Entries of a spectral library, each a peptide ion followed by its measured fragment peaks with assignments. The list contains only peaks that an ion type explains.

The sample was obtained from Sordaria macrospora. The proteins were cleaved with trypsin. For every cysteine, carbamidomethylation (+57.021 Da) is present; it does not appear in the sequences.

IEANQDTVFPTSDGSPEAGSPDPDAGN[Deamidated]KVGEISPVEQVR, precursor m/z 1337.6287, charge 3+
402.25	7	y3
556.27	7	b5
654.27	14	b6-17
671.29	5	b6
727.41	17	y6
754.33	5	b7-18
772.34	5	b7
814.44	23	y7
853.41	5	b8-18
854.39	12	b8-17
871.41	13	b8
927.53	11	y8
1000.47	6	b9-18
1018.48	6	b9
1113.59	33	y10
1212.66	22	y11
1340.76	58	y12
1455.77	6	y13
1512.83	5	y14
1583.84	34	y15
1795.93	100	y17
2007.98	35	y19
2095.01	11	y20
2152.05	15	y21
2432.16	5	y24-17
2449.19	31	y24
2593.25	51	y26
2896.31	8	y29
2976.36	23	y30-17
3123.41	18	y31-17
3140.42	85	y31
3239.48	13	y32
3455.57	14	y34
Reliability: confident, 98%